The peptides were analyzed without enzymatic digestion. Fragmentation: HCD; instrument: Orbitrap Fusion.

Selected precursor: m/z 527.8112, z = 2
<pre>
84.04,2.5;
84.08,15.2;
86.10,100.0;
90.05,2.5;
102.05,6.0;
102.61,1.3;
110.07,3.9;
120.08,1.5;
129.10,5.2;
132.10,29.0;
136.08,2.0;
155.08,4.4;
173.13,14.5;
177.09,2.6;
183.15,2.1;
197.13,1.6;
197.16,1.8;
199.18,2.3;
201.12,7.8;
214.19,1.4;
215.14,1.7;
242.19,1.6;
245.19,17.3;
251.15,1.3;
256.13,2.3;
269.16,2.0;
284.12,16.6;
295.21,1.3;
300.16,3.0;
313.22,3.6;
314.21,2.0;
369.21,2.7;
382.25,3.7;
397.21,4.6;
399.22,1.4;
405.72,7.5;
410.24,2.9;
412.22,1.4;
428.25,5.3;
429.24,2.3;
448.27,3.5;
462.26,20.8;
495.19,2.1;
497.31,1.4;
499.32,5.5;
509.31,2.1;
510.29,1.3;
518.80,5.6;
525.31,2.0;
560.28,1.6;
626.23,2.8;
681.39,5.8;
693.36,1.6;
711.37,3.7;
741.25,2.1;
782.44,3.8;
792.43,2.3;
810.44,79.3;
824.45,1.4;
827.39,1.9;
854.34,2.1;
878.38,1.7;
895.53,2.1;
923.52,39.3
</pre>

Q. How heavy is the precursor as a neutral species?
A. Evaluating 2 × (m/z − 1.00728) gives 1053.608 Da.

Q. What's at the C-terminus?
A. Residue: leucine or isoleucine (L/I).

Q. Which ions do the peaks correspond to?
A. 84.04 imm(E-H2O); 84.08 imm(K-NH3); 86.10 imm(L/I); 102.05 imm(E); 132.10 y1+; 155.08 internal PG; 197.13 internal VP; 214.19 a2+; 242.19 b2+; 245.19 y2+; 284.12 internal PGE; 295.21 b3-H2O+; 300.16 internal LAD; 313.22 b3+; 397.21 b8-NH3++; 399.22 internal LADV; 405.72 b8++; 410.24 b4-H2O+; 428.25 b4+; 462.26 b9++; 509.31 b5-H2O+; 510.29 b5-NH3+; 518.80 precursor-H2O++; 681.39 b7+; 782.44 a8+; 792.43 b8-H2O+; 810.44 b8+; 895.53 a9+; 923.52 b9+

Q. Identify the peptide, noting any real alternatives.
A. KLADVPGEIL (very high, 99%)
Probably mixed in: SLLDMGNM(+15.99)SA, 2+, precursor 527.73. Ions: 177.09 y2+; 201.12 b2+; 314.21 b3+; 429.24 b4+; 495.19 y5+; 560.28 b5+; 626.23 y6+; 741.25 y7+; 854.34 y8+; 878.38 b8+